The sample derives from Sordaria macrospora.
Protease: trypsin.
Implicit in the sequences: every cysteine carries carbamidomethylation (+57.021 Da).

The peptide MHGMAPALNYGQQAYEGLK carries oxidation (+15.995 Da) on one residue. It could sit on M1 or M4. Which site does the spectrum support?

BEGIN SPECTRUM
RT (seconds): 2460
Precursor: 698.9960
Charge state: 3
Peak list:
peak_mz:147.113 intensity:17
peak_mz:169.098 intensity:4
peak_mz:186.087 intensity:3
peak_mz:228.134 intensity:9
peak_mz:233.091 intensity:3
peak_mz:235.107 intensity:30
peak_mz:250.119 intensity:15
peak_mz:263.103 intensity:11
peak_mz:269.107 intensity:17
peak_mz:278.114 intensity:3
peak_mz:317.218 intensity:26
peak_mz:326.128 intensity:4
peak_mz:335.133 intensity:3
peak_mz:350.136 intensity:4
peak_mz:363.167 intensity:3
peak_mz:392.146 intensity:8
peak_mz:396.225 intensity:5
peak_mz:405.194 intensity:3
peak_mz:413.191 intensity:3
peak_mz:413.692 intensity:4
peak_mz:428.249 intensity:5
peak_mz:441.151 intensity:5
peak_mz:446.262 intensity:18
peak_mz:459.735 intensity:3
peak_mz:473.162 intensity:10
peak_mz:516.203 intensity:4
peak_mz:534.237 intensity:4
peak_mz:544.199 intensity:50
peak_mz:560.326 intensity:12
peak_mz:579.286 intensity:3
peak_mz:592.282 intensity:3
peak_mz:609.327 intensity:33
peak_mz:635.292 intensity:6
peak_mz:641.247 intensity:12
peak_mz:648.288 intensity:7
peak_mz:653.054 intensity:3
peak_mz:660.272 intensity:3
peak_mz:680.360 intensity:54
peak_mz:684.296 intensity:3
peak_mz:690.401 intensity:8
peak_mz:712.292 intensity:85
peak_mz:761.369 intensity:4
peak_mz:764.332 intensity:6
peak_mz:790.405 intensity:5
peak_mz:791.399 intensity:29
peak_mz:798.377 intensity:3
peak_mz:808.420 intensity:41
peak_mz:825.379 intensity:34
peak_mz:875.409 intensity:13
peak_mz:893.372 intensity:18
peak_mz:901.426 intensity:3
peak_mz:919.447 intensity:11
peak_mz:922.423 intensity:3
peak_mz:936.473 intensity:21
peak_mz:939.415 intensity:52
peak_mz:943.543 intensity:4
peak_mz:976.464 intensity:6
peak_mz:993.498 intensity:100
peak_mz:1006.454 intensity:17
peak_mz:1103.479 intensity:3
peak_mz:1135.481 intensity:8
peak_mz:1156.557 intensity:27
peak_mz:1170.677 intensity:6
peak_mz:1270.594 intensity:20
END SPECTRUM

The signal assigned to b2 at 269.107 and b3 at 326.128 is compatible with M4 and not with M1. M4 bears the modification, and the peptide is MHGM[Oxidation]APALNYGQQAYEGLK.

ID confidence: 0.99
Explained peaks:
147.11	y1
169.10	internal AP
186.09	internal GQ
228.13	internal LN
235.11	internal AY
250.12	internal NY-CO
269.11	b2
278.11	internal NY
317.22	y3
326.13	b3
335.13	internal NYG
350.14	internal YEG
363.17	internal QAY
396.23	internal PALN
413.19	b8++
428.25	y4-H2O
446.26	y4
459.74	y8-H2O++
473.16	b4
516.20	a5
544.20	b5
609.33	y5
641.25	b6
648.29	b7-CH4SO
680.36	y6
684.30	a7
712.29	b7
790.41	y7-H2O
791.40	y7-NH3
808.42	y7
825.38	b8
919.45	y8-NH3
936.47	y8
939.42	b9
976.46	y9-NH3
993.50	y9
1156.56	y10
1270.59	y11
Probable second peptide in the scan: DFELEETEEEK (2+, m/z 699.30): b2 263.10, b3 392.15, y4 534.24, y6 764.33, y7 893.37, y8 1006.45